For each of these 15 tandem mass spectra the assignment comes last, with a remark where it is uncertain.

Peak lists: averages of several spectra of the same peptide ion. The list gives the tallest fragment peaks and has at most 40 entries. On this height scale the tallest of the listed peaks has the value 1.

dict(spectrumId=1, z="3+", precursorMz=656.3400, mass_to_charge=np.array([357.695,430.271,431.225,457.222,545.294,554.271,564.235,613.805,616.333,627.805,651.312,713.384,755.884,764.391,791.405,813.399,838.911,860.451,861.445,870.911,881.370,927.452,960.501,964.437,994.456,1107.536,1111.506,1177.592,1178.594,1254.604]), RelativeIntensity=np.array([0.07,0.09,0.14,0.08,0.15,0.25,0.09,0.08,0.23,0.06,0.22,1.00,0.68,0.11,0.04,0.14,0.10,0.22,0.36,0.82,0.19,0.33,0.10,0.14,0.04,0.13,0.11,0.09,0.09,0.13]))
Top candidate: LLDDPHVGLM[Oxidation]FPADAIAR - almost certain
Theoretical neutral mass: 1965.9982 Da
Intensity explained: 78%
Matched peaks: y4 at 430.271; b4 at 457.222; y5 at 545.294; b5 at 554.271; y6 at 616.333; b11 2+ at 627.805; internal-PHVGLM[Oxidation] at 651.312; y7 at 713.384; y14 2+ at 755.884; y15 2+ at 813.399; y16-CH4SO 2+ at 838.911; y8 at 860.451; y16 2+ at 870.911; y17 2+ at 927.452; b9 at 960.501; b10 at 1107.536; y11 at 1177.592; y11 isotope at 1178.594; b11 at 1254.604

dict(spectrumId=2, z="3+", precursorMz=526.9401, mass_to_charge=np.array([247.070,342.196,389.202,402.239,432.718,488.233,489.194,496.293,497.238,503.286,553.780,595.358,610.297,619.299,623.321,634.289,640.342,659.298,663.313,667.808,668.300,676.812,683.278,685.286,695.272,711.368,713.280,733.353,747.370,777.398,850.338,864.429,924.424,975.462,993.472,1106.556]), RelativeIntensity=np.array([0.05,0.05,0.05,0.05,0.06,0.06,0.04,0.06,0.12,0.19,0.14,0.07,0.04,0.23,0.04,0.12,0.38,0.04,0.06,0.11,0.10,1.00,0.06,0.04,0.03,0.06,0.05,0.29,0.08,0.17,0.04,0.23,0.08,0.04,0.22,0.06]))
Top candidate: LIDMIESHHTNLR - almost certain
Theoretical neutral mass: 1577.7984 Da
Intensity explained: 83%
Matched peaks: internal-DM at 247.070; b3 at 342.196; y6 2+ at 389.202; y3 at 402.239; y7 2+ at 432.718; y8-H2O 2+ at 488.233; internal-DMIE at 489.194; y8 2+ at 497.238; y4 at 503.286; y9 2+ at 553.780; y10-H2O 2+ at 610.297; y10 2+ at 619.299; y5-NH3 at 623.321; y5 at 640.342; y11-H2O 2+ at 667.808; y11-NH3 2+ at 668.300; y11 2+ at 676.812; y12 2+ at 733.353; y6 at 777.398; y7 at 864.429; y8-H2O at 975.462; y8 at 993.472; y9 at 1106.556

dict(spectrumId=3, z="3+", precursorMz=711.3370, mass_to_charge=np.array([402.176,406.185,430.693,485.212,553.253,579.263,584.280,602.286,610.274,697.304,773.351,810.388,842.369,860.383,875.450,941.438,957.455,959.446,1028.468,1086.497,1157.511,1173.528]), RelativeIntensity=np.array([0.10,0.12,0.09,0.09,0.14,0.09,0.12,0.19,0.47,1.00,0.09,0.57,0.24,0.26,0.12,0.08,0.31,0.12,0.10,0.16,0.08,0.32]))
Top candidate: MAAQTVGNSVSEFLSGFSDGK - almost certain
Theoretical neutral mass: 2130.9892 Da
Intensity explained: 94%
Matched peaks: b4 at 402.176; y4 at 406.185; b5-H2O at 485.212; y5 at 553.253; b6-H2O at 584.280; b6 at 602.286; y6 at 610.274; y7 at 697.304; b8 at 773.351; y8 at 810.388; b9-H2O at 842.369; b9 at 860.383; b10-H2O at 941.438; y9 at 957.455; b10 at 959.446; b11-H2O at 1028.468; y10 at 1086.497; b12-H2O at 1157.511; y11 at 1173.528

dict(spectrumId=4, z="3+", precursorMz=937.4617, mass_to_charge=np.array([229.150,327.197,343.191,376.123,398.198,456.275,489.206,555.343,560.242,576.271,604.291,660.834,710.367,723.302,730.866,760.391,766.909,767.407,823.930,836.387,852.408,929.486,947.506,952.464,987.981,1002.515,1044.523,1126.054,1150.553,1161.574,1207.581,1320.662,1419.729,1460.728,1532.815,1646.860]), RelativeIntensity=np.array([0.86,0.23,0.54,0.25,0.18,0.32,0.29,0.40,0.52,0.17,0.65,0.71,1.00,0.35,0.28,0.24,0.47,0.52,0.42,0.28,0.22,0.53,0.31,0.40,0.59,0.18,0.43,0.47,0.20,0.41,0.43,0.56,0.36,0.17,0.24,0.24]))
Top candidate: NTC[Carbamidomethyl]LAYLASLNEPDFVELALHEYK - highly likely
Theoretical neutral mass: 2809.3633 Da
Intensity explained: 36%
Matched peaks: b3 at 376.123; b4 at 489.206; b5 at 560.242; y4 at 576.271; b6 at 723.302; y12 2+ at 730.866; y6 at 760.391; b7 at 836.387; y14 2+ at 852.408; y16 2+ at 952.464; y17 2+ at 987.981; y8 at 1002.515; y18 2+ at 1044.523; y19 2+ at 1126.054; y20 2+ at 1161.574; y12 at 1460.728

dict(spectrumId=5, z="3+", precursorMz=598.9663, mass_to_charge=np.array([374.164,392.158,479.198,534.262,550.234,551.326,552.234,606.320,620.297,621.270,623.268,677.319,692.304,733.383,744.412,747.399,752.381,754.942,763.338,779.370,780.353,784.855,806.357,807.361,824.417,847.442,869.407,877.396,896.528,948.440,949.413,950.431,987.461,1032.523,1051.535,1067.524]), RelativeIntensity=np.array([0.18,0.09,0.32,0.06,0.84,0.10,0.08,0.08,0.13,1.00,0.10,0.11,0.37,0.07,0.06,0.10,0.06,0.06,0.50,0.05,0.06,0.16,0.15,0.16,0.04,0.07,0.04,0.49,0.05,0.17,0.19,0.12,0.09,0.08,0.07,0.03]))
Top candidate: LLPEFFVGEAAAASGC[Carbamidomethyl]R - almost certain
Theoretical neutral mass: 1793.8771 Da
Intensity explained: 66%
Matched peaks: internal-PEF at 374.164; y3 at 392.158; y4 at 479.198; y5 at 550.234; internal-PEFFV at 620.297; y6 at 621.270; internal-PEFFVG at 677.319; y7 at 692.304; b6 at 747.399; y8 at 763.338; y15 2+ at 784.855; y10 at 949.413; y10 isotope at 950.431; b9 at 1032.523

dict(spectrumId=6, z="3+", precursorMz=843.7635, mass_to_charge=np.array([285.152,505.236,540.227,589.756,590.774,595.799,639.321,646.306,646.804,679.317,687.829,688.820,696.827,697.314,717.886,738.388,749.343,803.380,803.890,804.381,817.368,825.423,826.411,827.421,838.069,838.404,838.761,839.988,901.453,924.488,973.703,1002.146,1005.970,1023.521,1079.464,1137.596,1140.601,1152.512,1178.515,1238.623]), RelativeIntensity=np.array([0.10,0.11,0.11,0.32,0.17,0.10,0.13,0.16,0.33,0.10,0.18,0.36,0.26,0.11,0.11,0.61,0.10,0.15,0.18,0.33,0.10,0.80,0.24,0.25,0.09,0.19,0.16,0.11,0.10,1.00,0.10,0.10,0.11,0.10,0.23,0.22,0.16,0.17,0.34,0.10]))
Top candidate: LPFEDNTFDVITNVVSVDYLTK - highly likely
Theoretical neutral mass: 2528.2686 Da
Intensity explained: 44%
Matched peaks: y5 at 639.321; y6 at 738.388; b7 at 817.368; y7 at 825.423; precursor-NH3 3+ at 838.069; precursor-NH3 3+ isotope at 838.404; y8 at 924.488; b9 at 1079.464; y10 at 1137.596; b10 at 1178.515; y11 at 1238.623

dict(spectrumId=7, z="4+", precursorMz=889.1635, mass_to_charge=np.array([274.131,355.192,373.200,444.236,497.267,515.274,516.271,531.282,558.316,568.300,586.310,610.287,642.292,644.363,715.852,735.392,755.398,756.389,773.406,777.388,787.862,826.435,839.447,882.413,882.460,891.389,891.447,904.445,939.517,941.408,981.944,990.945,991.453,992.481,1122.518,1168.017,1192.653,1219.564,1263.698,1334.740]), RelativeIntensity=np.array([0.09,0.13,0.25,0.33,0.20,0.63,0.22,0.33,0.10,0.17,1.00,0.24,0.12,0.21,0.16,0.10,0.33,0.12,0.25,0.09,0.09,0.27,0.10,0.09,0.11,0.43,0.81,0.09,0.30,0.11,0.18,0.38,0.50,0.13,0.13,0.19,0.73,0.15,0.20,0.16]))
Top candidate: NVHQYPSQDSELATSHSVPQEPMSMELVQER - highly likely
Theoretical neutral mass: 3552.6249 Da
Intensity explained: 35%
Matched peaks: internal-LATS at 373.200; y4 at 531.282; y10 2+ at 610.287; b5 at 642.292; y5 at 644.363; y6-H2O at 755.398; y6-H2O isotope at 756.389; y6 at 773.406; y7 at 904.445; b17 2+ at 941.408; b18-H2O 2+ at 981.944; b18 2+ at 990.945; b18 2+ isotope at 991.453; y9 at 1122.518; b21 2+ at 1168.017; y10 at 1219.564

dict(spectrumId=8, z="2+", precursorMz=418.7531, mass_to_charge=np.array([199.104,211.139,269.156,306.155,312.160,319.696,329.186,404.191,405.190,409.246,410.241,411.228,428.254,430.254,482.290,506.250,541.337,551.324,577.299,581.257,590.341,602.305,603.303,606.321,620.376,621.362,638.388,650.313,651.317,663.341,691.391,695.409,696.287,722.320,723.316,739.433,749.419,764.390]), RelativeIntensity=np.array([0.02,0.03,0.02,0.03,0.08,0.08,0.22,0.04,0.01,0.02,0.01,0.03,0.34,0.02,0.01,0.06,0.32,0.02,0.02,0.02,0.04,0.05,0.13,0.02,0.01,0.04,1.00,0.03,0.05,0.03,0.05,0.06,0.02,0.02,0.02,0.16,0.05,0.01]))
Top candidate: PTPIVPGR - almost certain
Theoretical neutral mass: 835.4916 Da
Intensity explained: 72%
Matched peaks: b2 at 199.104; internal-PI at 211.139; y3-NH3 at 312.160; y6 2+ at 319.696; y3 at 329.186; y4-H2O at 410.241; y4-NH3 at 411.228; y4 at 428.254; y5 at 541.337; y6-NH3 at 621.362; y6 at 638.388; y7 at 739.433

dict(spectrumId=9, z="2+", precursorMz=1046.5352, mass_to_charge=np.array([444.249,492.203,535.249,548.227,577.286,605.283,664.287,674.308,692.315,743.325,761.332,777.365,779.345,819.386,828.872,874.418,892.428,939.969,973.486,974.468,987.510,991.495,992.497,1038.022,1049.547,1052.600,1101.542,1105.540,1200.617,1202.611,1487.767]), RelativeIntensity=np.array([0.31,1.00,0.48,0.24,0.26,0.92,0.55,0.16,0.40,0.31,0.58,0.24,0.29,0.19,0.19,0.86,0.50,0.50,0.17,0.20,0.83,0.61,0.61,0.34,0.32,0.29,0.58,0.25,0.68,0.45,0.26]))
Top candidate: NVYDISSIVNPLLEDLC[Carbamidomethyl]K - almost certain
Theoretical neutral mass: 2091.0558 Da
Intensity explained: 83%
Matched peaks: b4 at 492.203; y4 at 535.249; a5 at 577.286; b5 at 605.283; y5 at 664.287; b6-H2O at 674.308; b6 at 692.315; b7-H2O at 761.332; y6 at 777.365; b7 at 779.345; b8-H2O at 874.418; b8 at 892.428; y16 2+ at 939.969; b9-H2O at 973.486; b9-NH3 at 974.468; y8 at 987.510; b9 at 991.495; b9 isotope at 992.497; precursor-NH3 2+ at 1038.022; y9 at 1101.542; b10 at 1105.540; y10 at 1200.617; y13 at 1487.767

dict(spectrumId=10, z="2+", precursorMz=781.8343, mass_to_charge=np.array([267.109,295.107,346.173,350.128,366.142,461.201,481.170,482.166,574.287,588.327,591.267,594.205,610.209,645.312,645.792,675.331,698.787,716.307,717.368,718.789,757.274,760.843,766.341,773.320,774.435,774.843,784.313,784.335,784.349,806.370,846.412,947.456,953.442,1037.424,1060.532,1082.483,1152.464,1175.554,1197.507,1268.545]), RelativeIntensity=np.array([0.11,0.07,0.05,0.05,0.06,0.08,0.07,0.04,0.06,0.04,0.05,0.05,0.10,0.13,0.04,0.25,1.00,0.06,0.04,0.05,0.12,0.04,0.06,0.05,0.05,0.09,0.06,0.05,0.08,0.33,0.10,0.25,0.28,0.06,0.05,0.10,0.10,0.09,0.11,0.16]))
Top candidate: MYADEFMTLDGNR - almost certain
Theoretical neutral mass: 1561.6541 Da
Intensity explained: 47%
Matched peaks: a2 at 267.109; b2 at 295.107; y3 at 346.173; internal-YAD at 350.128; b3 at 366.142; y4 at 461.201; b4 at 481.170; b4 isotope at 482.166; y5 at 574.287; b5 at 610.209; y6 at 675.331; y12 2+ at 716.307; b6 at 757.274; precursor-NH3 2+ at 773.320; y7 at 806.370; y8 at 953.442; y9 at 1082.483; y10 at 1197.507; y11 at 1268.545

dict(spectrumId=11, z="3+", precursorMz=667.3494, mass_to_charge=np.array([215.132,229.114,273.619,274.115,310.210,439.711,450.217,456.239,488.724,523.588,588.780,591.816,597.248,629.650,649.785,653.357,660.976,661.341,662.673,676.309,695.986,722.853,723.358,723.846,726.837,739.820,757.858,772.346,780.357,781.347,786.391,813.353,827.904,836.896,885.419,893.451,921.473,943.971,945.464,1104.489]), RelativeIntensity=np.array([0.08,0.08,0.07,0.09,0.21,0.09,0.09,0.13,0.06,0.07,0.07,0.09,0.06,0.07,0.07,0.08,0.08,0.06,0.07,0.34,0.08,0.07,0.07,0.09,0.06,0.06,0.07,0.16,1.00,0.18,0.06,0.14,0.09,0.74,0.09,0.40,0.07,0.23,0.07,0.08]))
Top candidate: LTIIN[Deamidated]NLLQYHPESSEK - about even; else LTIINN[Deamidated]LLQYHPESSEK - less likely
The fragments leave the site open.
Matched peaks, taking the likeliest candidate: b2 at 215.132; internal-IN[Deamidated] at 229.114; b3-H2O at 310.210; y4 at 450.217; internal-IIN[Deamidated]N at 456.239; y8 2+ at 488.724; y16 3+ at 629.650; b6-NH3 at 653.357; precursor-H2O 3+ at 661.341; y6 at 676.309; y12 2+ at 722.853; y12 2+ isotope at 723.358; y13 2+ at 780.357; y7 at 813.353; y14-H2O 2+ at 827.904; y14 2+ at 836.896; y15 2+ at 893.451; y16 2+ at 943.971; y9 at 1104.489

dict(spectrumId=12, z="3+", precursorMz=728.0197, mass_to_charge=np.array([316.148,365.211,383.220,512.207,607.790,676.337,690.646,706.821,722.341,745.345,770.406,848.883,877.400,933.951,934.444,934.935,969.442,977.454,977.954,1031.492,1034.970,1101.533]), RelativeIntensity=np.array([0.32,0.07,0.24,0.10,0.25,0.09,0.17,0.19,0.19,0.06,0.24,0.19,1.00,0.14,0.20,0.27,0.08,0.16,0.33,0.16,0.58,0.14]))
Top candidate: LN[Deamidated]SIGEESHLAMETSGHGALK - highly likely
Theoretical neutral mass: 2181.0372 Da
Intensity explained: 83%
Matched peaks: b3 at 316.148; y12 2+ at 607.790; y13 2+ at 676.337; b13 2+ at 706.821; precursor-NH3 3+ at 722.341; y8 at 770.406; y16 2+ at 848.883; y17 2+ at 877.400; y18 2+ at 933.951; y18 2+ isotope at 934.444; y18 2+ 2nd isotope at 934.935; y19 2+ at 977.454; y19 2+ isotope at 977.954; y20 2+ at 1034.970; y11 at 1101.533

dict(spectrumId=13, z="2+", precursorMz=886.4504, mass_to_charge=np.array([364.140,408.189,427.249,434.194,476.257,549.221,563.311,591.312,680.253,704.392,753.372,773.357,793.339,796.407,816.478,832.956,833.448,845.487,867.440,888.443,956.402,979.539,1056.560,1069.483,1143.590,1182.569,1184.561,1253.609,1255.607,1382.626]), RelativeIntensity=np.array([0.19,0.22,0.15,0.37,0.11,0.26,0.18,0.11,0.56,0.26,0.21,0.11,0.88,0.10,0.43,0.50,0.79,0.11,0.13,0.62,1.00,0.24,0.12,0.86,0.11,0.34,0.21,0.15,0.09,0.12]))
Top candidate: LLYEAILYLMDGSDR - almost certain
Theoretical neutral mass: 1770.8862 Da
Intensity explained: 60%
Matched peaks: internal-YEA at 364.140; internal-YLM at 408.189; internal-EAIL at 427.249; y4 at 434.194; y5 at 549.221; y6 at 680.253; y13 2+ at 773.357; y7 at 793.339; b7 at 816.478; y8 at 956.402; b8 at 979.539; y9 at 1069.483; y10 at 1182.569; y11 at 1253.609

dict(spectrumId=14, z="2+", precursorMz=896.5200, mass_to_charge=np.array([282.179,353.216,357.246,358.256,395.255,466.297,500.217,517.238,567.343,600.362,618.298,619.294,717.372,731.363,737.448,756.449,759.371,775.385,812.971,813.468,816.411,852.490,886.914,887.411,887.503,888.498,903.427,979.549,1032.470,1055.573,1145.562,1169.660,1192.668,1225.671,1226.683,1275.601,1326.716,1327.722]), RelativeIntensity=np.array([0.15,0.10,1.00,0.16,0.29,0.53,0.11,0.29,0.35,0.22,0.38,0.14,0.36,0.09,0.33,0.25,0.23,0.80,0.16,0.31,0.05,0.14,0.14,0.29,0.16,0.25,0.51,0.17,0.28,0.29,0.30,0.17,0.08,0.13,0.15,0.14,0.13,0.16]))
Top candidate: PALLATGLNQGGVGSVPLK - almost certain
Theoretical neutral mass: 1791.0254 Da
Intensity explained: 48%
Matched peaks: b3 at 282.179; y3 at 357.246; b4 at 395.255; b5 at 466.297; b6 at 567.343; y6 at 600.362; b8 at 737.448; y8 at 756.449; y9 at 813.468; precursor-H2O 2+ at 887.503; b10 at 979.549; y11 at 1055.573; b13 at 1192.668; y13 at 1225.671; y13 isotope at 1226.683; y14 at 1326.716; y14 isotope at 1327.722

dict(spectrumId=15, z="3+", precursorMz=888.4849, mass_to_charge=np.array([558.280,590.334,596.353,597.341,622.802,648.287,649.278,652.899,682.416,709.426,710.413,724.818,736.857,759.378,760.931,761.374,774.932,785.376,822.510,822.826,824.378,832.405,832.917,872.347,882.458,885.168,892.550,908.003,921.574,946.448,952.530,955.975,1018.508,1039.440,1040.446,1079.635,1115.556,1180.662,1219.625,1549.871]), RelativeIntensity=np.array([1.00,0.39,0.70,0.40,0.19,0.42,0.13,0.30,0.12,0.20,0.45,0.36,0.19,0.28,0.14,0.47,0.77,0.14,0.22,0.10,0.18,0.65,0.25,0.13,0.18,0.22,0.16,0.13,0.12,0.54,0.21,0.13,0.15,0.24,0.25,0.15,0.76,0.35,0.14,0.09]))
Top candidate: LLAIDRPIWLLDEPSVALDAEGTR - highly likely
Theoretical neutral mass: 2662.4330 Da
Intensity explained: 54%
Matched peaks: y11 2+ at 558.280; b10 2+ at 596.353; y12 2+ at 622.802; y6 at 648.287; b11 2+ at 652.899; b6 at 682.416; b12 2+ at 710.413; y14 2+ at 736.857; y7 at 761.374; b13 2+ at 774.932; y8 at 832.405; b8 at 892.550; b16-NH3 2+ at 908.003; y10 at 1018.508; y11 at 1115.556

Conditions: Species: Zea mays. Fragmentation used: CID.